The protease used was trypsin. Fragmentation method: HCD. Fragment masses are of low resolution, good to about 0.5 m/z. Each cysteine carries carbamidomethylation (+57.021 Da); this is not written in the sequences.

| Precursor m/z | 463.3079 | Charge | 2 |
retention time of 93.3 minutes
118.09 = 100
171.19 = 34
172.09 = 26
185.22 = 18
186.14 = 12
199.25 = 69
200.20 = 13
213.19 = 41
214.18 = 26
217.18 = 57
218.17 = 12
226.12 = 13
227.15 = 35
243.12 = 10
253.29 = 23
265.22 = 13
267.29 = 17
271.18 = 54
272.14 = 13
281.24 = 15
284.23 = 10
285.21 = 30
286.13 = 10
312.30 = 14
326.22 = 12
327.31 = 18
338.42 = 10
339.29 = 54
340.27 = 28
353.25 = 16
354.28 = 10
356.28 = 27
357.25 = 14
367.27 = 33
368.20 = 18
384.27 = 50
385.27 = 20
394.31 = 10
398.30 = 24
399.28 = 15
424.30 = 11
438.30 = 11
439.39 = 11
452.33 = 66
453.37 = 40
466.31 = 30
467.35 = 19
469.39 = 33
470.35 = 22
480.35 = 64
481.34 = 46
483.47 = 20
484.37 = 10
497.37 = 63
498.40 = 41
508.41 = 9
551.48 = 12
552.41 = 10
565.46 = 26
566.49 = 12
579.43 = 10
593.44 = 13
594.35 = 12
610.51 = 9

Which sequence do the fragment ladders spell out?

Converting the precursor at m/z 463.3079 (2+) to neutral mass gives 924.601 Da.

Take a proton (1.007) as the start and read the b series from the N-terminus:
b2 227.15: +226.14 = a gap that may be E + P, or L/I + L/I (this step gives no order)
b3 284.23: +57.08 = G
b4 398.30: +114.07 = N
b5 497.37: +99.07 = V
b6 610.51: +113.14 = L/I
How far from the last b ion to MH+ minus water? 297.09 = a gap that may be C(+57.02) + H (this step gives no order)

Partial sequence: [gap 226.14]GNVL[gap 297.09]. Leu and Ile weigh the same, so both are written L.

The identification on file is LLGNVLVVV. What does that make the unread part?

LL weighs 226.168, for the gap of 226.14.
VVV weighs 297.205, for the gap of 297.09.
The peptide's calculated mass is 924.601 Da.

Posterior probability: 0.99
Labelled peaks:
y1	118.09
a2 or y2-H2O	199.25
y2	217.18
b2	227.15
b3	284.23
b4	398.30
b5	497.37
b6	610.51